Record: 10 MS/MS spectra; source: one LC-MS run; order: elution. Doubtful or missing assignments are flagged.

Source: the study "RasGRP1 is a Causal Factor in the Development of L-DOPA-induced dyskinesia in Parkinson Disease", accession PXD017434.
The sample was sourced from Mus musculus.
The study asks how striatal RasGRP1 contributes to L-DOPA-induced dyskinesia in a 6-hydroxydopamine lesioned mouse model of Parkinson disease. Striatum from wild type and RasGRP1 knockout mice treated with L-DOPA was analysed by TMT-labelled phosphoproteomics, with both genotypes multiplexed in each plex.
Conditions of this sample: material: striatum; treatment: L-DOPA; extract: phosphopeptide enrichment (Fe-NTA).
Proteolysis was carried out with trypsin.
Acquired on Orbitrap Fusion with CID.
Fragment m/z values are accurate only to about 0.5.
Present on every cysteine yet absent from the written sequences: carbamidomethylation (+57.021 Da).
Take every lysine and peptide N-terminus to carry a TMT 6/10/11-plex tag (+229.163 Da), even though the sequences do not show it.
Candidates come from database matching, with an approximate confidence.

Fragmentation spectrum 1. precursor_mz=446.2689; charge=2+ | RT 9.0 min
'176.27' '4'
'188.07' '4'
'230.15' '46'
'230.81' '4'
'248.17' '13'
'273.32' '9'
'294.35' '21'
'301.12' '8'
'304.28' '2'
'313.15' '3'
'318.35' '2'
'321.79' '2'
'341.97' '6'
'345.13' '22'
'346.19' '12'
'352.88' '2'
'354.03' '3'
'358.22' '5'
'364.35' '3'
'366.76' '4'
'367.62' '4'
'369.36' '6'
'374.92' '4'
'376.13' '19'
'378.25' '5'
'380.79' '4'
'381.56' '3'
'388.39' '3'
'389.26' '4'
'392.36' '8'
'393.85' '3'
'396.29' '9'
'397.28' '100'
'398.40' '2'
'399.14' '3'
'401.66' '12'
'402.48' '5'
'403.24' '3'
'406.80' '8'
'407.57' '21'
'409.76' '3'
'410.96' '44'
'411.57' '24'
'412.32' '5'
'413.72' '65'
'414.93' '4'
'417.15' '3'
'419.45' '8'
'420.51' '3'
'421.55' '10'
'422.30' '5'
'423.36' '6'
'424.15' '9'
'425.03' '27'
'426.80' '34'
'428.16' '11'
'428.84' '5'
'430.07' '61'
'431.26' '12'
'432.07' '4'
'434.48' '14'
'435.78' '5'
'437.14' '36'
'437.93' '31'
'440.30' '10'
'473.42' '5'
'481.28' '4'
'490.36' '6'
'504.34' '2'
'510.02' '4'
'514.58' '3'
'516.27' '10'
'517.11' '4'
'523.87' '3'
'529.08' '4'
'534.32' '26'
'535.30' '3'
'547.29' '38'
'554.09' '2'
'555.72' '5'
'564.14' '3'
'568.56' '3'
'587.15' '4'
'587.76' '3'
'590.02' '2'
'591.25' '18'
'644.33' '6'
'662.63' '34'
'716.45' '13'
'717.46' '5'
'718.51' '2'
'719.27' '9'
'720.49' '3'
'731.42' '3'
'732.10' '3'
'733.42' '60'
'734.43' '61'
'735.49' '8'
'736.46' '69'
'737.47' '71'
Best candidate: not identified

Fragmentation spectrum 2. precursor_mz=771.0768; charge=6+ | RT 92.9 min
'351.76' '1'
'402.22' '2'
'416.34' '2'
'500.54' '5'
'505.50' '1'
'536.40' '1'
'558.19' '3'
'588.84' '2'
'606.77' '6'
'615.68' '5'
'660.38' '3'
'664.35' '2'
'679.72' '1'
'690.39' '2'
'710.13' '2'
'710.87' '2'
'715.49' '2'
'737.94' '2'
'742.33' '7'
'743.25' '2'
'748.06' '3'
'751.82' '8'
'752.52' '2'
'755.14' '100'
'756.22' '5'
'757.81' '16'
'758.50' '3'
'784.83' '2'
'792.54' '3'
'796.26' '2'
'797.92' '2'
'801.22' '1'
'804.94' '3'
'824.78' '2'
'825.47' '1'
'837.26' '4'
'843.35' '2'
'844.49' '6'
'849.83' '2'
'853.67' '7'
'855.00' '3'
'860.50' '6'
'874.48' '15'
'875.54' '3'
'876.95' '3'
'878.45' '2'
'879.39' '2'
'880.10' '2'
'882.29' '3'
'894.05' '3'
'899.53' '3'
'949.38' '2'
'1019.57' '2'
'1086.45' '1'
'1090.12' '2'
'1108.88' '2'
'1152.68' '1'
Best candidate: unassigned

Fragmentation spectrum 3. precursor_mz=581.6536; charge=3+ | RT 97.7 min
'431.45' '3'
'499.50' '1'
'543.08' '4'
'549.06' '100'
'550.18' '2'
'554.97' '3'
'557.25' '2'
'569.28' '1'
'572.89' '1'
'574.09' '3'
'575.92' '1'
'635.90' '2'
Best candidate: SLS(+79.97)LGDKEISR
Reliability: 0.35
Other possibilities: S(+79.97)LSLGDKEISR, 0.25; something else, 0.40
Peak labels for the first candidate:
- 549.06: parent-98(3+)
- 574.09: y8(2+)
- 431.45: y5(2+)

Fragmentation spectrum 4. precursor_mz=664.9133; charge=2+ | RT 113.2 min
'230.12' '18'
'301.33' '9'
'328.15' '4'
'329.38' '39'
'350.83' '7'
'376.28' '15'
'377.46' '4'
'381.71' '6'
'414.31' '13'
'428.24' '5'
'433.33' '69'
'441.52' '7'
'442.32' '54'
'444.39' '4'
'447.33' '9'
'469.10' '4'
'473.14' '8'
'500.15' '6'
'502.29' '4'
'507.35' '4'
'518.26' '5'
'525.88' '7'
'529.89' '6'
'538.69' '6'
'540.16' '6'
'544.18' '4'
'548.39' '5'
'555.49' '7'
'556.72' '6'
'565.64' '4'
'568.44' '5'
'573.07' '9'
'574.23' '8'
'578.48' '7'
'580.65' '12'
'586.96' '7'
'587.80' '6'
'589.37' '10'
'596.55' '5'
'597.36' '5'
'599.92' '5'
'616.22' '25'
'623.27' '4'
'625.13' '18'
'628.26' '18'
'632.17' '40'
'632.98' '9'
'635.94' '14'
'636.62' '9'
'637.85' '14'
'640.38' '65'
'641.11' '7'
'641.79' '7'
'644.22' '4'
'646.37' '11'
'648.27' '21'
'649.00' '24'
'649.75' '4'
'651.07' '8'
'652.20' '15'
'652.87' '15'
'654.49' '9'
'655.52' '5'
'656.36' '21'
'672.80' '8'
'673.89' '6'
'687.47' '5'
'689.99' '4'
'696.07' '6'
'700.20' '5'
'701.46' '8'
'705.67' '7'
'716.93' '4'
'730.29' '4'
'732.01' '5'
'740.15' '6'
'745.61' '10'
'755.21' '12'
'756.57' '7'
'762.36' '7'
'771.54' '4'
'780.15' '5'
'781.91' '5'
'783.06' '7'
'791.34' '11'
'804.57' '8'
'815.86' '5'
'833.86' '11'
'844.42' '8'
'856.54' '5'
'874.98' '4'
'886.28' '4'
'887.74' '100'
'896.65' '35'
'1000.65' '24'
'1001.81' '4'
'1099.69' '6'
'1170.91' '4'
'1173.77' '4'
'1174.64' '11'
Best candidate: VITPDTPK
Reliability: 0.45
Other possibilities: something else, 0.55
Peak labels:
- 887.74: y6
- 640.38: b4
- 442.32: b2
- 329.38: b1
- 1000.65: y7
- 376.28: y1
- 414.31: a2
- 755.21: b5
- 301.33: a1
- 473.14: y2
- 856.54: b6
- 1001.81: y7 M+1
- 377.46: y1 M+1

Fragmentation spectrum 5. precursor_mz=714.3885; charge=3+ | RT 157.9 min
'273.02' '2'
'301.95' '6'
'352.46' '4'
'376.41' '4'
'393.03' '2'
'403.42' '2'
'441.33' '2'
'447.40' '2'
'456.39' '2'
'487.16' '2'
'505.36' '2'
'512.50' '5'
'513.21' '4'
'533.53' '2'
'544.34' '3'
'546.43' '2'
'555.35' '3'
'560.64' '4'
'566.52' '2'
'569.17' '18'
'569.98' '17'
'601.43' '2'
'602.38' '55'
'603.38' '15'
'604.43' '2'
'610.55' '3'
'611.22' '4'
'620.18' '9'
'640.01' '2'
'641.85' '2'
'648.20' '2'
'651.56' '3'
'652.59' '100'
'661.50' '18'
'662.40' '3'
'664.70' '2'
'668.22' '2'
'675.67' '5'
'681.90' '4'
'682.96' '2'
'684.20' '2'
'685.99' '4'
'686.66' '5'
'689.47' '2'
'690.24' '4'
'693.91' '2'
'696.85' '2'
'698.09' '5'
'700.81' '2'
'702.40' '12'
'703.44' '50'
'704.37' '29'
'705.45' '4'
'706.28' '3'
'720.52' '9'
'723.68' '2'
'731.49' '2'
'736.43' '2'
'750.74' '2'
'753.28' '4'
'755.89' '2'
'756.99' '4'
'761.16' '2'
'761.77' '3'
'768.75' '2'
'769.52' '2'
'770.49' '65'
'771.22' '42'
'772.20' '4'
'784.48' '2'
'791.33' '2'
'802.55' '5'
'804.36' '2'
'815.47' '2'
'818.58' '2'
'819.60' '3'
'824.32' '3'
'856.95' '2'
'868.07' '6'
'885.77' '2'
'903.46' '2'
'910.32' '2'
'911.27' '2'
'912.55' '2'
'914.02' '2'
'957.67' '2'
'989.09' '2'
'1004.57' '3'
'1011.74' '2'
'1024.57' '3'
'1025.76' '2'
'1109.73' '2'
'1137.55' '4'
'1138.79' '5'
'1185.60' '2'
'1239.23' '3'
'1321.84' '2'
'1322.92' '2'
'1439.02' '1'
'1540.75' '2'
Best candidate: unidentified

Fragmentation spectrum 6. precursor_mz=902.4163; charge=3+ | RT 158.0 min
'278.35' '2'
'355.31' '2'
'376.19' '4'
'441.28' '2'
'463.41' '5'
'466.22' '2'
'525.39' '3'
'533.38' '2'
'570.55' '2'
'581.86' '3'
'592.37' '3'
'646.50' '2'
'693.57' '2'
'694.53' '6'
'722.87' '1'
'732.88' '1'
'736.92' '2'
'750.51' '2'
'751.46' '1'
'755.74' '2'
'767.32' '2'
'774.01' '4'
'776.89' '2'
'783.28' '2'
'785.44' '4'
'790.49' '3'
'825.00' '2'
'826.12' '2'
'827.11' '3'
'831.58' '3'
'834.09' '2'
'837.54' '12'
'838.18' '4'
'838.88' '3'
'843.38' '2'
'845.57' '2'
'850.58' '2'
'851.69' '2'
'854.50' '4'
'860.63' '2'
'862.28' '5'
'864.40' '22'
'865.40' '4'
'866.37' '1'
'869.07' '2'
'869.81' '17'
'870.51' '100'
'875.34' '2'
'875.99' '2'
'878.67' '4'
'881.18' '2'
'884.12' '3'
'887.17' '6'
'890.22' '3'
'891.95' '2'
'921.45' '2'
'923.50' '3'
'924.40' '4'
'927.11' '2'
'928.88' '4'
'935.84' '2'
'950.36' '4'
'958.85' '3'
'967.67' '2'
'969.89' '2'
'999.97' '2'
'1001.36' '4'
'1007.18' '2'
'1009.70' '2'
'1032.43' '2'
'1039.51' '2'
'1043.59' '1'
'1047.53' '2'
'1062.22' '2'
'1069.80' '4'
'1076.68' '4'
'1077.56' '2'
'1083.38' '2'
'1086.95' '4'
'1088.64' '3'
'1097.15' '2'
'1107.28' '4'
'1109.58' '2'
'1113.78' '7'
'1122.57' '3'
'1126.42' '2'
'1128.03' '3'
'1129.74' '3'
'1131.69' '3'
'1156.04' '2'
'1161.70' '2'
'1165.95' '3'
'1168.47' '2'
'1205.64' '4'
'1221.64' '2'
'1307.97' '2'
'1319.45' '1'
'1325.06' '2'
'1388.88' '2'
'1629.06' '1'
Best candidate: not identified

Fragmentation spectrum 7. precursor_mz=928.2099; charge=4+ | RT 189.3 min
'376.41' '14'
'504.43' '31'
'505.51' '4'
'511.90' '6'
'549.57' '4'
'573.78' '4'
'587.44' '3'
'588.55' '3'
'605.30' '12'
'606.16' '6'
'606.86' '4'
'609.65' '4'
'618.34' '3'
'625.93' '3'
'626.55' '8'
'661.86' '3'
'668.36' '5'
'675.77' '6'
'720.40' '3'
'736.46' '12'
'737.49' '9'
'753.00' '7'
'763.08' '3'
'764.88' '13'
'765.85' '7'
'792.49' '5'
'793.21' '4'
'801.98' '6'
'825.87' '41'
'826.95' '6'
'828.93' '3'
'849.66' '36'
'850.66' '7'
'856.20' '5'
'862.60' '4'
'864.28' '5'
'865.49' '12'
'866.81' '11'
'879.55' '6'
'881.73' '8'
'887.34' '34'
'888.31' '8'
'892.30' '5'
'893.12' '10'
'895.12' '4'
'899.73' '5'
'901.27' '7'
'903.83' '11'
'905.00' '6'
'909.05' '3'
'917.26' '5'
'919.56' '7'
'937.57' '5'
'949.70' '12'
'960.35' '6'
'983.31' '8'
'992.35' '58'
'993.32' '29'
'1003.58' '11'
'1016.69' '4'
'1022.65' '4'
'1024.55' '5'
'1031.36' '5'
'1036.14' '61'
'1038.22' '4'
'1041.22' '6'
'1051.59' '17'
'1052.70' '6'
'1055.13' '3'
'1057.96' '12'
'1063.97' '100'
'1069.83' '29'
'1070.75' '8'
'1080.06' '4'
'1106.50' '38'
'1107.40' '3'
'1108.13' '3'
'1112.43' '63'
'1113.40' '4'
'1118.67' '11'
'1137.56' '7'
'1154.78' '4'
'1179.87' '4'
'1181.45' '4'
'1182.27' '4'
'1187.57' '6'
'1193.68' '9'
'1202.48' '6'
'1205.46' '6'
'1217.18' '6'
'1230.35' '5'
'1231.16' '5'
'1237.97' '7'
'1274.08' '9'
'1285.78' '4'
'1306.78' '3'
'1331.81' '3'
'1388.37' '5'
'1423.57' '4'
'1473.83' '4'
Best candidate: KSEPSS(+79.97)PDHGSSAIEQDLAALDAEMTQK
Reliability: 0.50
Other possibilities: KSEPS(+79.97)SPDHGSSAIEQDLAALDAEMTQK, 0.15; KS(+79.97)EPSSPDHGSSAIEQDLAALDAEMTQK, 0.10; KSEPSSPDHGSS(+79.97)AIEQDLAALDAEMTQK, 0.10; something else, 0.15
Peak labels for the first candidate:
- 1112.43: b27(3+)
- 1036.14: b25(3+)
- 992.35: b24(3+)
- 825.87: b19(3+)
- 849.66: b20(3+)
- 887.34: b21(3+)
- 504.43: y2
- 1069.83: b26(3+)
- 1051.59: y7
- 376.41: y1
- 605.30: y3
- 736.46: y4
- 865.49: y5
- 1003.58: b25-98(3+)
- 893.12: b22-98(3+)
- 1274.08: b20(2+)
- 1193.68: b18-18(2+)
- 1052.70: y7 M+1
- 606.16: y3 M+1
- 1024.55: b15(2+)
- 505.51: y2 M+1
- 1306.78: y10

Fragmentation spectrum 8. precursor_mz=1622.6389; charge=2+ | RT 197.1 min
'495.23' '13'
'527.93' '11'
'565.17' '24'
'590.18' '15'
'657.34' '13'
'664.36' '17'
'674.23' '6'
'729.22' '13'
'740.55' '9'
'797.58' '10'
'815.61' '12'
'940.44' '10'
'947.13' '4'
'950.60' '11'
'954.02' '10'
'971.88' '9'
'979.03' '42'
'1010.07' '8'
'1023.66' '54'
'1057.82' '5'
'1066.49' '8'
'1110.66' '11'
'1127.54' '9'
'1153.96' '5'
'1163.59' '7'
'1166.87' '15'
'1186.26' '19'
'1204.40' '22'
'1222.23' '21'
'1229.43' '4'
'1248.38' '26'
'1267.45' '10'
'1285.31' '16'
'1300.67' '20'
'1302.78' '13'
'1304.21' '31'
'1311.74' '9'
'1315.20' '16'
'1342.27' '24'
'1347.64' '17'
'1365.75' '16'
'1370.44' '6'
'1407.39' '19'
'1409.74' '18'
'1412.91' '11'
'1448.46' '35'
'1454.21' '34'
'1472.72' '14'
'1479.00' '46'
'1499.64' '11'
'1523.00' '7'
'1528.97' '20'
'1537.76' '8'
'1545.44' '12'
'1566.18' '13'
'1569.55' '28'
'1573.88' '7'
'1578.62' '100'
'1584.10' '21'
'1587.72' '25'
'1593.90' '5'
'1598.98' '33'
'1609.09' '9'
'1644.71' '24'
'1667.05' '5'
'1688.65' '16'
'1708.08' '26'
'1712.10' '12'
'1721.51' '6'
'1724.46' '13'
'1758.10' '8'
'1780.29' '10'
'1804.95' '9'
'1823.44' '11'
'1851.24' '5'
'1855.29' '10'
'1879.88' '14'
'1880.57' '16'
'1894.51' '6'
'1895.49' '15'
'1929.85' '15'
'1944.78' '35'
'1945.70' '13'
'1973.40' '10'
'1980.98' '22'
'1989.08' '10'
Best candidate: unassigned

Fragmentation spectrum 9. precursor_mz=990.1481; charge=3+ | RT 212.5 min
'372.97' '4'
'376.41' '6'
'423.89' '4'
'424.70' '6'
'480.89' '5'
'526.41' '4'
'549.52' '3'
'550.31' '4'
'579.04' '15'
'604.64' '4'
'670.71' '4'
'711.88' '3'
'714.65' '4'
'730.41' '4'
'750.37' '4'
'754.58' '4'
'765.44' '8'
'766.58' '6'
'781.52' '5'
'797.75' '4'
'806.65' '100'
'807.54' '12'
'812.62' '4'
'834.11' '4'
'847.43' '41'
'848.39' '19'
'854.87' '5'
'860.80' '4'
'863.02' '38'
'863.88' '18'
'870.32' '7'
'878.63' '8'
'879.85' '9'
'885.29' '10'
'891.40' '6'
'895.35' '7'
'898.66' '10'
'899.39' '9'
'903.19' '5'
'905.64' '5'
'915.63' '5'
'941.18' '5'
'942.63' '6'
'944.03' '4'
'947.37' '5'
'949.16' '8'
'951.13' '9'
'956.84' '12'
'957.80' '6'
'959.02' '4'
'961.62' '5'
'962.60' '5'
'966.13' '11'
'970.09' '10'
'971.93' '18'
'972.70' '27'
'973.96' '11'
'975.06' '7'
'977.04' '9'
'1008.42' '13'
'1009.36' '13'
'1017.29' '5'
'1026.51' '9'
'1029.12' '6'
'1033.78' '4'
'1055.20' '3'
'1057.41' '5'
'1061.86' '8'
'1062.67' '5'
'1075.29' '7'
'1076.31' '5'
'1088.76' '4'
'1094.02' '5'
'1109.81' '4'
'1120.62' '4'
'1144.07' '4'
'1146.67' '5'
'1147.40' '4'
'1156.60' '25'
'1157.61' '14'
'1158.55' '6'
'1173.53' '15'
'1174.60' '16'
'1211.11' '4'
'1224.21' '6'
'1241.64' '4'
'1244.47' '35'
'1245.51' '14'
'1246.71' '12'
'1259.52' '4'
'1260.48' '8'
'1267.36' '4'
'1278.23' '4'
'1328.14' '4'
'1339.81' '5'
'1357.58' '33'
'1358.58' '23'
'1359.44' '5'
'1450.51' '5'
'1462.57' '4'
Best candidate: not identified

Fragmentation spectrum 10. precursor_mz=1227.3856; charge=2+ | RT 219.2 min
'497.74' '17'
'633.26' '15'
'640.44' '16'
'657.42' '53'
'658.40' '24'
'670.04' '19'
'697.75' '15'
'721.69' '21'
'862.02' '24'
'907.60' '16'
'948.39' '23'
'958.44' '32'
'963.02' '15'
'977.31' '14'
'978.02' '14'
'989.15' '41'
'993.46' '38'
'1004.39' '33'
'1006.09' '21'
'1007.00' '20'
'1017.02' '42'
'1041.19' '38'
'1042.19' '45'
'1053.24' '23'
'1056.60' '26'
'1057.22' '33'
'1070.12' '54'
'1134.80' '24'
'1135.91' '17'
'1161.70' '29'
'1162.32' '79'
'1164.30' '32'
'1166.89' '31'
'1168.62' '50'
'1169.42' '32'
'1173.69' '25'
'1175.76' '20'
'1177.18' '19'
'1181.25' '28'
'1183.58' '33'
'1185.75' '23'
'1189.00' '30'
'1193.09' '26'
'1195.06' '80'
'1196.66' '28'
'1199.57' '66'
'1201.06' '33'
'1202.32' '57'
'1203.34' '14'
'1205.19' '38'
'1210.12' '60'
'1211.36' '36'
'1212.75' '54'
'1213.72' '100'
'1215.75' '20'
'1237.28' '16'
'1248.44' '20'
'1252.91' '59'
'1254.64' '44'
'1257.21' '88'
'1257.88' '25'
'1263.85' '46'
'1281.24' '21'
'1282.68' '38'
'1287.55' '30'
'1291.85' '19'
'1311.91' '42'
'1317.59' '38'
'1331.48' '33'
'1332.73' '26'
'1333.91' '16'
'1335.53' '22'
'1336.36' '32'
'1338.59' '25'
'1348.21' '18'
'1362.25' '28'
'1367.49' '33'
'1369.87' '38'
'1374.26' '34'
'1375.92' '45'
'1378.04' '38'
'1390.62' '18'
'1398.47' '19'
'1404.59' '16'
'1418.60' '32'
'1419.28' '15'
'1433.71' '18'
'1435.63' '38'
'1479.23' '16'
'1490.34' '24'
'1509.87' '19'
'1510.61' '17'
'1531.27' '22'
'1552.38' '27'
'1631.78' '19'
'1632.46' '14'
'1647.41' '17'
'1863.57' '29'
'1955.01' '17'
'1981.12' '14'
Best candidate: unidentified